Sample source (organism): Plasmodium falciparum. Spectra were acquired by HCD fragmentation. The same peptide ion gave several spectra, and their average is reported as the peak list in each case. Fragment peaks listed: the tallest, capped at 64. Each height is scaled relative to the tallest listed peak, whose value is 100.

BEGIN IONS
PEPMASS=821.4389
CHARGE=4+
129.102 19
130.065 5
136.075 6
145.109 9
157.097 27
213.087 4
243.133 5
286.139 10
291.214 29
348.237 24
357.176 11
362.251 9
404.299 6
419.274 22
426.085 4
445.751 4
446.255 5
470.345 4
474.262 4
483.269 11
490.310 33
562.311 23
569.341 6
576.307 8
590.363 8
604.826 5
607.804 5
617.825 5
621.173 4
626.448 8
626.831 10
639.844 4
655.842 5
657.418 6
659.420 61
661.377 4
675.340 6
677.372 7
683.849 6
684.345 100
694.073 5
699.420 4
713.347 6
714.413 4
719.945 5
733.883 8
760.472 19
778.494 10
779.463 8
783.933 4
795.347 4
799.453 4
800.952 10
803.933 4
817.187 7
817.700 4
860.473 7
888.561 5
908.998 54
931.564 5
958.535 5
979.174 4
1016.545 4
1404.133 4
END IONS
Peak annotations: 291.214: y1, 348.237: y2, 419.274: y3, 490.310: y4, 803.933: y13++, 860.473: y14++, 908.998: y15++, 958.535: y16++, 483.269: b6++, 576.307: b7++, 626.831: b8++, 684.345: b9++, 733.883: b10++, 979.174: b23+++, 445.751: b5-H2O++, 474.262: b6-H2O++, 617.825: b8-H2O++, 675.340: b9-H2O++, 817.187: parent-NH3++++, 699.420: int PLSEK[iTRAQ4plex], 145.109: whole tag, 446.255: b5-H2O++ M+1
Best candidate: [iTRAQ4plex]-ENK[iTRAQ4plex]FTGWTDVPLSEK[iTRAQ4plex]GEEEAIAAGK[iTRAQ4plex]
How sure: 0.90
Molecular formula: C135[13C]12H232N34[15N]4O46
Calculated mass: 3281.7267 Da
Bond coverage: 11 of 24
Order not fixed by the main ion series: E1-G6, S13-I21